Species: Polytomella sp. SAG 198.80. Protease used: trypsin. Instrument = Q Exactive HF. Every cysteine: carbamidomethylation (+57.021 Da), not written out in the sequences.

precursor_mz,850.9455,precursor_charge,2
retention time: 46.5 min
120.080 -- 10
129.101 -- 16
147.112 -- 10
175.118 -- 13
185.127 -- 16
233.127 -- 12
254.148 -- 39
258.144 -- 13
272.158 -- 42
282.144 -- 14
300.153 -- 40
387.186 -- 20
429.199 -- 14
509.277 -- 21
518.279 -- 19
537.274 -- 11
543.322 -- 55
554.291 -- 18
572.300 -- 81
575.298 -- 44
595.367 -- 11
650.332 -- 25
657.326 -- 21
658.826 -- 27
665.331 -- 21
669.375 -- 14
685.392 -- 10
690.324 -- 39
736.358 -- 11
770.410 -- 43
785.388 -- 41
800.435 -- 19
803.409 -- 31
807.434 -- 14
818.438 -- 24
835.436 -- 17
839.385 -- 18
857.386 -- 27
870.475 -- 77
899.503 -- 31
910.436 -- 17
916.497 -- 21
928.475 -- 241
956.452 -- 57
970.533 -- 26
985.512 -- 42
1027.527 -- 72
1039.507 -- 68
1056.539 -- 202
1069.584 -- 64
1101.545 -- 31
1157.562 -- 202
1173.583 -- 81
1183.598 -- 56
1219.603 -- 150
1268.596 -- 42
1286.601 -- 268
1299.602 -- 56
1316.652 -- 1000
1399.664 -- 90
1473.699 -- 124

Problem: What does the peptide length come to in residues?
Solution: Its length is 15 residues.

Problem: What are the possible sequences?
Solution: LASLPYQGTTSFFIR
How sure: 99%

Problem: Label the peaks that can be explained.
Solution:
120.080	imm. F
175.118	y1
185.127	b2
254.148	b3-H2O
272.158	b3
658.826	y11^2+
669.375	y5
770.410	y6
928.475	y8
1039.507	y9-NH3
1056.539	y9
1101.545	b11-H2O
1219.603	y10
1316.652	y11

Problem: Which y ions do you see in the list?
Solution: y1, y5, y6, y8, y9, y10 and y11.

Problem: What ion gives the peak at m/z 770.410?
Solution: The annotation at m/z 770.410 is y6, which stands for the last 6 residues (TSFFIR), charge 1+.

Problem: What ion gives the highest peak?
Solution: The signal at m/z 1316.652 is annotated y11: the last 11 residues (PYQGTTSFFIR), charge 1+.